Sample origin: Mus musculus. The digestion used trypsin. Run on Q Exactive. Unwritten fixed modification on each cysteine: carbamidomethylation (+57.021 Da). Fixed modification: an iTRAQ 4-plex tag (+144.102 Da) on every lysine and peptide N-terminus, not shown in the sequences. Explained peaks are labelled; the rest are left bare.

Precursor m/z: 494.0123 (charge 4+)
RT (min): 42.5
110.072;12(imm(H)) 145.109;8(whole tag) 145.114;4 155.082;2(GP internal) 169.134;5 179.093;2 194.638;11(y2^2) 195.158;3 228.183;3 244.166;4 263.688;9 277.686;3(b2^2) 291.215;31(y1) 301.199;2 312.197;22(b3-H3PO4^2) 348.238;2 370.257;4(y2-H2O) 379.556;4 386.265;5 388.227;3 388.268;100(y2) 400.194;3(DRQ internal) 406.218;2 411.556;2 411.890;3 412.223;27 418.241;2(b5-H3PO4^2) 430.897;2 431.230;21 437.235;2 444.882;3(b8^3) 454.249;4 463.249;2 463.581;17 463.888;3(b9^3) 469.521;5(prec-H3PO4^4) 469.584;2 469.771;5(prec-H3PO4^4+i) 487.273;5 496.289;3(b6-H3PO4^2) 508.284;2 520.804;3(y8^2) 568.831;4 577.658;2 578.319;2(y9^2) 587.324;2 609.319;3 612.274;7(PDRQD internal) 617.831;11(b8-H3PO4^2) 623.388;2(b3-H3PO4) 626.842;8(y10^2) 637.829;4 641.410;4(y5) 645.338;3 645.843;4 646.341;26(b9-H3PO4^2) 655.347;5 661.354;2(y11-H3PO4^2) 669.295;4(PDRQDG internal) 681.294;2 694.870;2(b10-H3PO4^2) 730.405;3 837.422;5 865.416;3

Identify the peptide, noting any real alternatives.
KHS[Phospho]PDRQDGPVPK - 0.99